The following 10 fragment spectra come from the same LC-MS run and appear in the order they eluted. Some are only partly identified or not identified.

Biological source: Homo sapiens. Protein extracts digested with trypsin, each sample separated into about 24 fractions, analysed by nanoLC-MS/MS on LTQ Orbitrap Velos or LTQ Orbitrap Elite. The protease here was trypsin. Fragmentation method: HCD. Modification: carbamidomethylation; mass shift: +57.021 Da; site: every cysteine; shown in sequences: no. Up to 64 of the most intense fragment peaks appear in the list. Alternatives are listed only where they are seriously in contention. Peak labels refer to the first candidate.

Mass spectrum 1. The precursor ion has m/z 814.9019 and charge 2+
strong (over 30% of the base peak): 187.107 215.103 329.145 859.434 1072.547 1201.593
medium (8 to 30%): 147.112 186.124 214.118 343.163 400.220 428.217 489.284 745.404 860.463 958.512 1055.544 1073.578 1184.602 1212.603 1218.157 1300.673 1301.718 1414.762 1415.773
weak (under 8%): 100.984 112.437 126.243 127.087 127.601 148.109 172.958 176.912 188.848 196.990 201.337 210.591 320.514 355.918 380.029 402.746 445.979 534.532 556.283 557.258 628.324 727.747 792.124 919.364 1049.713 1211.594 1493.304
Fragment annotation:
| m/z | ion |
|---|---|
| 147.112 | y1 |
| 186.124 | int(VN-CO) |
| 187.107 | a2 |
| 214.118 | int(VN) |
| 215.103 | b2 |
| 329.145 | b3 |
| 343.163 | int(NVE) |
| 400.220 | a4 |
| 428.217 | b4 |
| 489.284 | y4 |
| 557.258 | b5 |
| 745.404 | y6 |
| 859.434 | y7 |
| 958.512 | y8 |
| 1072.547 | y9 |
| 1201.593 | y10 |
| 1300.673 | y11 |
Putative IDs:
- DVNVENVNQQRGEK (firm, 99%)
Elemental formula: C65H109N23O26
Precursor error: -1.3 ppm
Protein: Microsomal triglyceride transfer protein large subunit (MTTP, P55157)

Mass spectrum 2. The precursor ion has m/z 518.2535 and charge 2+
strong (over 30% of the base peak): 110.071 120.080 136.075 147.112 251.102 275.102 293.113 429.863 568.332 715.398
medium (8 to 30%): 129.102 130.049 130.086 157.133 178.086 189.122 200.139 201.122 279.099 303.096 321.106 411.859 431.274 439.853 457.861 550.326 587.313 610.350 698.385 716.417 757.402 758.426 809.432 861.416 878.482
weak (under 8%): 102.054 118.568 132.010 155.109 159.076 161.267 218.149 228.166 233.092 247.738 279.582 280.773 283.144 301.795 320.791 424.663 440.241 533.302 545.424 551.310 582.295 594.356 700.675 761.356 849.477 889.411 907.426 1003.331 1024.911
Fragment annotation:
| m/z | ion |
|---|---|
| 110.071 | immonium H |
| 120.080 | immonium F |
| 129.102 | y1-H2O |
| 130.049 | a1 |
| 130.086 | y1-NH3 |
| 136.075 | immonium Y |
| 147.112 | y1 |
| 200.139 | y2-H2O |
| 201.122 | y2-NH3 |
| 218.149 | y2 |
| 293.113 | a2 |
| 303.096 | b2-H2O |
| 321.106 | b2 |
| 431.274 | y4 |
| 551.310 | y5-NH3 |
| 568.332 | y5 |
| 715.398 | y6 |
Putative IDs:
- [+42.0106]-DYFHRGAK (firm, 99%)
Elemental formula: C47H66N14O13
Precursor error: -0.9 ppm
Protein: Glycine amidinotransferase, mitochondrial (GATM, P50440)

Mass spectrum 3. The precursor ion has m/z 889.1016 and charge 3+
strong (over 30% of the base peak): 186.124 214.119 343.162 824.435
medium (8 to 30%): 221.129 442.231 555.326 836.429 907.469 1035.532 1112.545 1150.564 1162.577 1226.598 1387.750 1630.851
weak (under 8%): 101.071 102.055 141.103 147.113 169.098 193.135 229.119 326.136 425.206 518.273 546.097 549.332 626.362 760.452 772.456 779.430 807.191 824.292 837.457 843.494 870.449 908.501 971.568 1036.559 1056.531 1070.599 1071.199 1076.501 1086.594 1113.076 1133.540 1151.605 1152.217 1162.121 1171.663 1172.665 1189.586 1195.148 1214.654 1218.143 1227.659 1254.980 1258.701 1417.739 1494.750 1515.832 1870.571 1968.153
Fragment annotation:
| m/z | ion |
|---|---|
| 101.071 | immonium Q |
| 102.055 | immonium E |
| 147.113 | y1 |
| 186.124 | a2 |
| 193.135 | y3-NH3(2+) |
| 214.119 | b2 |
| 229.119 | int(VE) |
| 326.136 | b3-NH3 |
| 343.162 | b3 |
| 425.206 | b4-NH3 |
| 442.231 | b4 |
| 518.273 | y9(2+) |
| 555.326 | b5 |
| 626.362 | b6 |
| 836.429 | y7 |
| 907.469 | y8 |
| 1035.532 | y9 |
| 1112.545 | y20(2+) |
| 1133.540 | y10-NH3 |
| 1150.564 | y10 |
| 1226.598 | y22(2+) |
Putative IDs:
- NVEVLASRSNTSEQDQAGTEM[+15.9949]RVK (good, 90%)
Elemental formula: C106H181N35O43S
Precursor error: +2.1 ppm
Protein: Cingulin-like protein 1 (CGNL1, Q0VF96)

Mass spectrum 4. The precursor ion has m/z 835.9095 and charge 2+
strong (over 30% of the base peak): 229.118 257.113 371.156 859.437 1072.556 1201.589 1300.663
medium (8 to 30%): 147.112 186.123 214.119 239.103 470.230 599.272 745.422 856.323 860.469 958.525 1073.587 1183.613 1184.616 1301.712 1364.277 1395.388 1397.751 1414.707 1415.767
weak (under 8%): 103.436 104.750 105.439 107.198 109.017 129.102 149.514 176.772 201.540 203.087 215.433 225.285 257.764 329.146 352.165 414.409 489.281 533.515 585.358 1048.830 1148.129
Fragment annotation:
| m/z | ion |
|---|---|
| 129.102 | y1-H2O |
| 147.112 | y1 |
| 186.123 | int(VN-CO) |
| 214.119 | int(VN) |
| 229.118 | a2 |
| 239.103 | b2-H2O |
| 257.113 | b2 |
| 371.156 | b3 |
| 470.230 | b4 |
| 489.281 | y4 |
| 599.272 | b5 |
| 859.437 | y7 |
| 958.525 | y8 |
| 1072.556 | y9 |
| 1201.589 | y10 |
| 1300.663 | y11 |
| 1414.707 | y12 |
Putative IDs:
- [+42.0106]-DVNVENVNQQRGEK (firm, 99%)
Elemental formula: C67H111N23O27
Precursor error: +1.5 ppm
Protein: Microsomal triglyceride transfer protein large subunit (MTTP, P55157)

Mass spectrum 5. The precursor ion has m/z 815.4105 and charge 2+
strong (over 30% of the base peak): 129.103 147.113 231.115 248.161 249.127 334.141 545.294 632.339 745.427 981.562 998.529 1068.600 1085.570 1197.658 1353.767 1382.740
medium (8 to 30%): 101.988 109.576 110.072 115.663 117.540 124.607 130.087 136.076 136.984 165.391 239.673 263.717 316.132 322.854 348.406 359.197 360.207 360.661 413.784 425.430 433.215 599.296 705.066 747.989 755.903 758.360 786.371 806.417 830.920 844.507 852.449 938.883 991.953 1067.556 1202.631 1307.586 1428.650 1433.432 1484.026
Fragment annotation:
| m/z | ion |
|---|---|
| 110.072 | immonium H |
| 129.103 | y1-H2O |
| 130.087 | y1-NH3 |
| 136.076 | immonium Y |
| 147.113 | y1 |
| 248.161 | y2 |
| 249.127 | a2 |
| 316.132 | b3-H2O |
| 334.141 | b3 |
| 359.197 | y3-H2O |
| 545.294 | y5 |
Putative IDs:
- [+42.0106]-AYGVESHVLSPAETK (good, 90%)
Elemental formula: C72H112N18O25
Precursor error: +1.1 ppm
Protein: Sarcosine dehydrogenase, mitochondrial (SARDH, Q9UL12)

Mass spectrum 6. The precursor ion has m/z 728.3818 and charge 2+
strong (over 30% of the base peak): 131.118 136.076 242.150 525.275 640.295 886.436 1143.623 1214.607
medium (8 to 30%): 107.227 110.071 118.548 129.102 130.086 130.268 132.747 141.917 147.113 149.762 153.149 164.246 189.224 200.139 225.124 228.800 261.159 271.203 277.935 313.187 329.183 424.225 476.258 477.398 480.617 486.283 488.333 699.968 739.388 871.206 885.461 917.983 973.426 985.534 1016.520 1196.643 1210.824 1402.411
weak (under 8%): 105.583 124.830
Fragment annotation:
| m/z | ion |
|---|---|
| 129.102 | y1-H2O |
| 130.086 | y1-NH3 |
| 136.076 | immonium Y |
| 147.113 | y1 |
| 225.124 | b2-NH3 |
| 242.150 | b2 |
| 261.159 | y2 |
| 313.187 | b3 |
| 329.183 | int(AGTV) |
| 424.225 | y3 |
| 525.275 | y4 |
| 640.295 | y5 |
| 886.436 | y7 |
| 1214.607 | y11 |
Putative IDs:
- LQAGTVFVN[+0.9840]TYNK (good, 90%)
Elemental formula: C66H102N16O21
Precursor error: +5.8 ppm
Protein: Cytosolic 10-formyltetrahydrofolate dehydrogenase (ALDH1L1, O75891)

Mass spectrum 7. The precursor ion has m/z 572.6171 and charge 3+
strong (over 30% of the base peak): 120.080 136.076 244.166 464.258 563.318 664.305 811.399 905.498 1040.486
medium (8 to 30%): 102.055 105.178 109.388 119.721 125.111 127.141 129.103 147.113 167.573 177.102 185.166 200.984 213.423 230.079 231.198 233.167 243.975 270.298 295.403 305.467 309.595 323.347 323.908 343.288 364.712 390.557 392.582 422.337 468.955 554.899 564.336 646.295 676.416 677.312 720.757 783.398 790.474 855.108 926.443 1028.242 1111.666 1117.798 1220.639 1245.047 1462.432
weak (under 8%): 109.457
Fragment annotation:
| m/z | ion |
|---|---|
| 102.055 | immonium E |
| 120.080 | immonium F |
| 129.103 | y1-H2O |
| 136.076 | immonium Y |
| 147.113 | y1 |
| 230.079 | int(N[+0.9840]N) |
| 244.166 | y2 |
| 563.318 | y5 |
| 646.295 | b6-H2O |
| 664.305 | b6 |
Putative IDs:
- ARESYGFN[+0.9840]NIVGYPK (tentative, 50%)
- ARESYGFNN[+0.9840]IVGYPK (speculative, 35%)
Protein: Dimethylglycine dehydrogenase, mitochondrial (DMGDH, Q9UI17)

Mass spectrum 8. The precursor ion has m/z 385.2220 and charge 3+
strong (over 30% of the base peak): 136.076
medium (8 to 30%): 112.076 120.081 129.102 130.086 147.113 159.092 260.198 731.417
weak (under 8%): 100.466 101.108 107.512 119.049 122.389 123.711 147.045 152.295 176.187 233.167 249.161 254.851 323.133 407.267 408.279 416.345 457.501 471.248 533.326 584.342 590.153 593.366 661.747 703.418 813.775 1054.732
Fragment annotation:
| m/z | ion |
|---|---|
| 101.108 | immonium K |
| 120.081 | immonium F |
| 129.102 | y1-H2O |
| 130.086 | y1-NH3 |
| 136.076 | immonium Y |
| 147.113 | y1 |
| 159.092 | immonium W |
| 249.161 | a2 |
| 260.198 | y2 |
| 407.267 | y3 |
| 471.248 | int(RQW) |
Putative IDs:
- YLRQWFIK (good, 90%)
Elemental formula: C58H84N14O11
Precursor error: -0.2 ppm
Protein: Leucine--tRNA ligase, mitochondrial (LARS2, Q15031)

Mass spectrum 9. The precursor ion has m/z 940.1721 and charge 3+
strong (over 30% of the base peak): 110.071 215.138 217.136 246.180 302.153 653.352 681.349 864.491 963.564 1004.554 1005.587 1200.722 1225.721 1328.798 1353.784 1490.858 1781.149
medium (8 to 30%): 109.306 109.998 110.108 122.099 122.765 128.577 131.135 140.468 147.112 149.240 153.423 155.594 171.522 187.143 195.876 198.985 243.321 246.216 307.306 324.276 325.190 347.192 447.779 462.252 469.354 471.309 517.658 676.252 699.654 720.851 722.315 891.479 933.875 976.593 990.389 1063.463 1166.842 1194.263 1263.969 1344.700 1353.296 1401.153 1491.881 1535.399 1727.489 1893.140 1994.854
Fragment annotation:
| m/z | ion |
|---|---|
| 110.071 | immonium H |
| 147.112 | y1 |
| 217.136 | a2 |
| 246.180 | y2 |
| 302.153 | b3 |
| 462.252 | y4 |
| 891.479 | b8 |
| 1004.554 | b9 |
Putative IDs:
- MIGLEHPLIPVQHQYVVTSTISEVK (good, 90%)
Elemental formula: C128H208N32O37S
Precursor error: -5.5 ppm
Protein: Dimethylglycine dehydrogenase, mitochondrial (DMGDH, Q9UI17)

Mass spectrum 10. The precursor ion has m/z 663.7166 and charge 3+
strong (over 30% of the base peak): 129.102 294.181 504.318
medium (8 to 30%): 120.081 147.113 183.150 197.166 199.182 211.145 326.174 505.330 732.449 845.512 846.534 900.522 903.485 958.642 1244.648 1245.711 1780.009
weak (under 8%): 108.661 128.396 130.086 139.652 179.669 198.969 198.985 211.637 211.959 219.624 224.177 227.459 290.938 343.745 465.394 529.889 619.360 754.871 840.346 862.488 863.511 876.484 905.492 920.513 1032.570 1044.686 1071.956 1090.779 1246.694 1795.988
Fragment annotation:
| m/z | ion |
|---|---|
| 120.081 | immonium F |
| 129.102 | y1-H2O |
| 130.086 | y1-NH3 |
| 147.113 | y1 |
| 224.177 | b2-H2O |
| 294.181 | y2 |
| 504.318 | y4 |
| 845.512 | y7 |
| 903.485 | b7 |
| 1246.694 | y10 |
Putative IDs:
- KLPRTFCQLILDPIFK (good, 90%)
Elemental formula: C94H153N23O22S
Precursor error: -0.1 ppm
Protein: Elongation factor 2 (EEF2, P13639)